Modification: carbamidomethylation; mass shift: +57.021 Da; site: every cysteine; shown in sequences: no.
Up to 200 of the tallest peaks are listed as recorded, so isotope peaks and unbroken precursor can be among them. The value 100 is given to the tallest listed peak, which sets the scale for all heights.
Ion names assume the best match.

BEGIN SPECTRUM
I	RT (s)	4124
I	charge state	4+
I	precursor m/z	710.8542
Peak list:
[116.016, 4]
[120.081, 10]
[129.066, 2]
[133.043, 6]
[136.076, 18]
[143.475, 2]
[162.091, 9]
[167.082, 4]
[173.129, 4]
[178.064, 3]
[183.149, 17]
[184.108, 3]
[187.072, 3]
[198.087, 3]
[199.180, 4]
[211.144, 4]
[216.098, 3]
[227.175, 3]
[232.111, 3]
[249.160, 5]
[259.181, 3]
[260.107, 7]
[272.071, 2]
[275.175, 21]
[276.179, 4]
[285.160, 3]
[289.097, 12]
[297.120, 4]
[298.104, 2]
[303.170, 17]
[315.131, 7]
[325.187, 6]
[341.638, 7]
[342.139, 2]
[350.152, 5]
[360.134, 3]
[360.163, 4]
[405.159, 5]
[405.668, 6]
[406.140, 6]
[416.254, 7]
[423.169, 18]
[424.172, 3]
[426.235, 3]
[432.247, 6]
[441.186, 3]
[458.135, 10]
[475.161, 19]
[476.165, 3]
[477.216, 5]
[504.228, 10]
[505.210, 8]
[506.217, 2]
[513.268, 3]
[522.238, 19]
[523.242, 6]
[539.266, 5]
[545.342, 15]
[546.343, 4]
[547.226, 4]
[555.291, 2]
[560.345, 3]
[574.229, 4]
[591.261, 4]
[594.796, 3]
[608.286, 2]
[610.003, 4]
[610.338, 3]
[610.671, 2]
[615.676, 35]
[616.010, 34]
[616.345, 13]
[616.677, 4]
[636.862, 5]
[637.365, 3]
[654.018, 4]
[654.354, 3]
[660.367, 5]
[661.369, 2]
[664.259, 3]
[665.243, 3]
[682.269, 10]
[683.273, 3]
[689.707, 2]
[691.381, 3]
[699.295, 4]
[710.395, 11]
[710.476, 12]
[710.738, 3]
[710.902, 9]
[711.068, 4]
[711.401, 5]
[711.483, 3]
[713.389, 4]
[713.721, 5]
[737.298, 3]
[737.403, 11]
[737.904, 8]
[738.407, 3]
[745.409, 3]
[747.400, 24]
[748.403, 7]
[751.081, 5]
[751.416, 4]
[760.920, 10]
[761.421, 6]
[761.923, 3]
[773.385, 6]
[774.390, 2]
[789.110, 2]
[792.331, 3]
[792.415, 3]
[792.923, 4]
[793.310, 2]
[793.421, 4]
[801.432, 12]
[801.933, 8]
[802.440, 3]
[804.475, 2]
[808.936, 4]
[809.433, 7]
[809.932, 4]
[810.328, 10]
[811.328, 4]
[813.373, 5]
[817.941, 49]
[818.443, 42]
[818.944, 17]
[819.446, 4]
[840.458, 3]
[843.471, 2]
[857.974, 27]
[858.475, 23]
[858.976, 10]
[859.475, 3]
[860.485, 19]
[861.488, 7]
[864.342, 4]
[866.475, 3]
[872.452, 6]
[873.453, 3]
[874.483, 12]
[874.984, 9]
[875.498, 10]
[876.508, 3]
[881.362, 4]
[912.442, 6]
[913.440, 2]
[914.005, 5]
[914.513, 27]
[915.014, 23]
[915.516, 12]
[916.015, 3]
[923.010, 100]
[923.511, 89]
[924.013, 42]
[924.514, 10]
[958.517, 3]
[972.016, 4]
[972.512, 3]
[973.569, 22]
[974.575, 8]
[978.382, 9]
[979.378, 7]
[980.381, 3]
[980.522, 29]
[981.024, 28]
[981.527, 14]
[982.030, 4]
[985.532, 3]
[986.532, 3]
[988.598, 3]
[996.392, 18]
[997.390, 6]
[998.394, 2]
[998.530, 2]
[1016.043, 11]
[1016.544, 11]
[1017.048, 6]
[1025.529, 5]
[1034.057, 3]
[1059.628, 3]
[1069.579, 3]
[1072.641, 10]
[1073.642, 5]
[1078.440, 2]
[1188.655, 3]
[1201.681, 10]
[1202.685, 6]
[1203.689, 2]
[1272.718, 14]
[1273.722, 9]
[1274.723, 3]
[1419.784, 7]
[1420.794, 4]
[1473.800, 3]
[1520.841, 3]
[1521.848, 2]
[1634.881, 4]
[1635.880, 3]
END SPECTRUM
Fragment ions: 545.342 -> y(4), 660.367 -> y(5), 747.400 -> y(6), 860.485 -> y(7), 973.569 -> y(8), 1072.641 -> y(9), 1201.681 -> y(10), 1272.718 -> y(11), 636.862 -> y(11)++, 1419.784 -> y(12), 1520.841 -> y(13), 760.920 -> y(13)++, 1634.881 -> y(14), 817.941 -> y(14)++, 874.483 -> y(15)++, 923.010 -> y(16)++, 615.676 -> y(16)+++, 980.522 -> y(17)++, 654.018 -> y(17)+++, 1016.043 -> y(18)++, 260.107 -> b(2), 423.169 -> b(3), 522.238 -> b(4), 682.269 -> b(5), 810.328 -> b(6), 881.362 -> b(7), 996.392 -> b(8), 808.936 -> y(14)-H2O++, 809.433 -> y(14)-NH3++, 914.005 -> y(16)-H2O++, 972.016 -> y(17)-NH3++, 405.159 -> b(3)-H2O, 406.140 -> b(3)-NH3, 504.228 -> b(4)-H2O, 505.210 -> b(4)-NH3, 664.259 -> b(5)-H2O, 665.243 -> b(5)-NH3, 864.342 -> b(7)-NH3, 978.382 -> b(8)-H2O, 232.111 -> a(2), 183.149 -> PI-CO internal, 187.072 -> AD internal, 198.087 -> NT-H2O internal, 199.180 -> LI-CO internal, 211.144 -> PI internal, 216.098 -> NT internal, 227.175 -> LI internal, 289.097 -> CQ internal, 315.131 -> QAD internal, 325.187 -> PIN internal, 360.134 -> CQA internal, 426.235 -> PINT internal, 475.161 -> CQAD internal, 120.081 -> imm. F, 133.043 -> imm. C(cam), 136.076 -> imm. Y, 424.172 -> b(3) iso1, 476.165 -> CQAD internal iso1, 506.217 -> b(4)-NH3 iso1, 523.242 -> b(4) iso1, 546.343 -> y(4) iso1, 616.010 -> y(16)+++ iso1, 616.345 -> y(16)+++ iso2, 616.677 -> y(16)+++ iso3, 637.365 -> y(11)++ iso1, 654.354 -> y(17)+++ iso1, 661.369 -> y(5) iso1, 683.273 -> b(5) iso1, 748.403 -> y(6) iso1, 761.421 -> y(13)++ iso1, 761.923 -> y(13)++ iso2, 809.932 -> y(14)-NH3++ iso1, 811.328 -> b(6) iso1, 818.443 -> y(14)++ iso1, 818.944 -> y(14)++ iso2, 819.446 -> y(14)++ iso3, 861.488 -> y(7) iso1, 874.984 -> y(15)++ iso1, 923.511 -> y(16)++ iso1, 924.013 -> y(16)++ iso2, 924.514 -> y(16)++ iso3, 972.512 -> y(17)-NH3++ iso1, 974.575 -> y(8) iso1, 979.378 -> b(8)-H2O iso1, 980.381 -> b(8)-H2O iso2, 981.024 -> y(17)++ iso1, 981.527 -> y(17)++ iso2, 982.030 -> y(17)++ iso3, 997.390 -> b(8) iso1, 998.394 -> b(8) iso2, 1016.544 -> y(18)++ iso1, 1017.048 -> y(18)++ iso2, 1073.642 -> y(9) iso1, 1202.685 -> y(10) iso1, 1203.689 -> y(10) iso2, 1273.722 -> y(11) iso1, 1274.723 -> y(11) iso2, 1420.794 -> y(12) iso1, 1521.848 -> y(13) iso1, 1635.880 -> y(14) iso1
Best match: QMYVCQADPINTFAEVLISDLREK
P(correct): 0.99
Formula: C124H198N32O40S2; Share of listed intensity explained: 67%; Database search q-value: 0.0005; Source protein: Condensin complex subunit capg-1 (capg-1, G5EFJ4); Residues: 444-467; Organism: Caenorhabditis elegans; Observed mass: 2839.388 Da

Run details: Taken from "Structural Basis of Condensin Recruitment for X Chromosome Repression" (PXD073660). Material from Caenorhabditis elegans was analysed. Conditions of this sample: treatment: BS3 cross-linking; dose: 0.5 mM BS3; extract: in-gel trypsin digest of cross-linked bands. Digestion of the proteins employed trypsin. Recorded on Orbitrap Ascend.